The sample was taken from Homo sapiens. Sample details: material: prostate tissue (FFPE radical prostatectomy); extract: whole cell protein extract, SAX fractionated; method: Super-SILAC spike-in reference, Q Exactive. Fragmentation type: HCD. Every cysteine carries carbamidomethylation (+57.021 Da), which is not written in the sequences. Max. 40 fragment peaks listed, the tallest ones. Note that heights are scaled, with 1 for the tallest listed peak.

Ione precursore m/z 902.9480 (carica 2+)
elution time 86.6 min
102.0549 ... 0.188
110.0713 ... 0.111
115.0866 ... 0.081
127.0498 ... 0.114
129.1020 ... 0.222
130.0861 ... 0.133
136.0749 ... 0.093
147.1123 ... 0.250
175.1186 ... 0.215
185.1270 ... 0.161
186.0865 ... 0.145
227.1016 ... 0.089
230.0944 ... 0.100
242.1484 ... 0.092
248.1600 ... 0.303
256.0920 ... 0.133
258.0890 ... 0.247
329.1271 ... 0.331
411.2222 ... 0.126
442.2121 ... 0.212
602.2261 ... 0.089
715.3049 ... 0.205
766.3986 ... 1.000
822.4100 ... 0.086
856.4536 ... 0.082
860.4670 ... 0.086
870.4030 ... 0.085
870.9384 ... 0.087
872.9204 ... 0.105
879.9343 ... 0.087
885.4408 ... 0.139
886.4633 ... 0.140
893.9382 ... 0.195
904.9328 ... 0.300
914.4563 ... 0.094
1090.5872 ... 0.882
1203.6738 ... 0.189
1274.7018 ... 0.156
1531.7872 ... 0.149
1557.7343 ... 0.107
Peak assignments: E immonium 102.0549, b2-H2O 127.0498, y1-H2O 129.1020, y1-NH3 130.0861, Y immonium 136.0749, y1 147.1123, int AL 185.1270, int EP 227.1016, int PC-CO 230.0944, y2 248.1600, b3-H2O 256.0920, int PC 258.0890, int PCA 329.1271, y3 411.2222, int PCAL 442.2121, b6 602.2261, b7 715.3049, y13²⁺ 766.3986, y14-NH3²⁺ 822.4100, parent-H2O²⁺ 893.9382, y9 1090.5872, y10 1203.6738, y11 1274.7018, y13 1531.7872, b14 1557.7343
Candidate peptides:
#1 GSEPCALPERPSLYTK (confidence 0.90)
Formula: C78H125N21O26S
Calculated mass: 1803.8825 Da
Bond coverage: 7 of 15
Protein: Prostate-specific antigen (KLK3, P07288)
Protein's organism: Homo sapiens
Precursor neutral mass: 1803.881 Da
Order not shown by the fragments: G1-E3, P4-C5, P8-L13